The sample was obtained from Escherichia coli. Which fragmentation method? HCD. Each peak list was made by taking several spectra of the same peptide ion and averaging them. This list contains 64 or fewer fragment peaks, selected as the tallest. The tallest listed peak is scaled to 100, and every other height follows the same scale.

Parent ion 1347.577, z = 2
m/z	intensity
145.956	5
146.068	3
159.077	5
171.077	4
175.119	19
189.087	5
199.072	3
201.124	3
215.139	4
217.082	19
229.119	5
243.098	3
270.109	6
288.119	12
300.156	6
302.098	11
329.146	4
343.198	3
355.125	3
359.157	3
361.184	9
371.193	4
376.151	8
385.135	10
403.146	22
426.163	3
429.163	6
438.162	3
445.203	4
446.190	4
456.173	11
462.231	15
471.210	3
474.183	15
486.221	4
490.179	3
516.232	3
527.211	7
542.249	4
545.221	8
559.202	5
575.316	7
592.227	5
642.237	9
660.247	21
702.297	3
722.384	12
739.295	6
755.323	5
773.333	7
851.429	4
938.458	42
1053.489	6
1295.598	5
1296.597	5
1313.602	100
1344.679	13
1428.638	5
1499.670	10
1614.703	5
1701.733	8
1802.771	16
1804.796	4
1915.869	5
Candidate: TDADAADLITSDCDPHDSEFITGER [firm]
Mods: none; Share of listed intensity explained: 56%; Residues the ladder does not order: T1-D2, I9-H16, G23-E24
Peaks accounted for:
ion	m/z
int. TG	159.077
y1	175.119
a2	189.087
b2-H2O	199.072
int. DL-CO	201.124
int. IT	215.139
b2	217.082
int. DL	229.119
b3-H2O	270.109
b3	288.119
int. ADL	300.156
int. DAD	302.098
int. ADAA	329.146
y3	361.184
int. AADL	371.193
b4-H2O	385.135
b4	403.146
y4-NH3	445.203
a5	446.190
b5-H2O	456.173
y4	462.231
b5	474.183
b6-H2O	527.211
b6	545.221
y5	575.316
b7-H2O	642.237
b7	660.247
y6	722.384
b8-H2O	755.323
b8	773.333
y7	851.429
y8	938.458
y9	1053.489